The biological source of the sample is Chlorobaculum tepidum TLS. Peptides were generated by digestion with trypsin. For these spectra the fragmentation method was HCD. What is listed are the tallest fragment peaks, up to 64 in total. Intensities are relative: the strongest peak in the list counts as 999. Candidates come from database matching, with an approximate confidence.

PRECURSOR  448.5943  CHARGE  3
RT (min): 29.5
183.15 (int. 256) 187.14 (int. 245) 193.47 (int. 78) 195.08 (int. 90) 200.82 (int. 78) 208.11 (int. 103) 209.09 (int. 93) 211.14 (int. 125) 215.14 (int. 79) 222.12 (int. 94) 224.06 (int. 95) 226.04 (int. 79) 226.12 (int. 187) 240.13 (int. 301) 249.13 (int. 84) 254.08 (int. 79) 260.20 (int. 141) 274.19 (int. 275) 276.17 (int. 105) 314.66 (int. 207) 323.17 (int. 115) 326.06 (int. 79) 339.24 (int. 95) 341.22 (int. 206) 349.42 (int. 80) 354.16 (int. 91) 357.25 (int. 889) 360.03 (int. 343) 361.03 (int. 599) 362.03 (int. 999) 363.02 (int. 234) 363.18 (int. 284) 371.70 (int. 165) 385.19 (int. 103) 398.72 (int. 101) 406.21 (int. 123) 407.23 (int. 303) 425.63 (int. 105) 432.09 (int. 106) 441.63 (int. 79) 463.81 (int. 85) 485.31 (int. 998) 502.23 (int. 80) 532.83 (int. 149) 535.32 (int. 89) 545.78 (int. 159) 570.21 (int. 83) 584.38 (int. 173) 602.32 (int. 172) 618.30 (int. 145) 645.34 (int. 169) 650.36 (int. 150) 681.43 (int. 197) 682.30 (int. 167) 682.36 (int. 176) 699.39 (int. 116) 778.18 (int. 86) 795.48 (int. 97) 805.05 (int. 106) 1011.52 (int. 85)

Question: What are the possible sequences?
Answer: EKYKNPVGAPLK
ID confidence: 99%

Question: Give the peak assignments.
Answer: 226.12 (GAP internal), 240.13 (b(2)-H2O), 260.20 (y(2)), 323.17 (b(5)-H2O 2+), 339.24 (y(3)-H2O), 341.22 (y(7) 2+), 357.25 (y(3)), 371.70 (b(6)-H2O 2+), 406.21 (YKN internal), 485.31 (y(5)), 584.38 (y(6)), 645.34 (b(5)-H2O), 681.43 (y(7)), 795.48 (y(8))

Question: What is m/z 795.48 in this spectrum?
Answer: The ion y(8) accounts for m/z 795.48: the last 8 residues (NPVGAPLK), charge 1+.

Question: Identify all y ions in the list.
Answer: y2, y3, y5, y6, y7 and y8.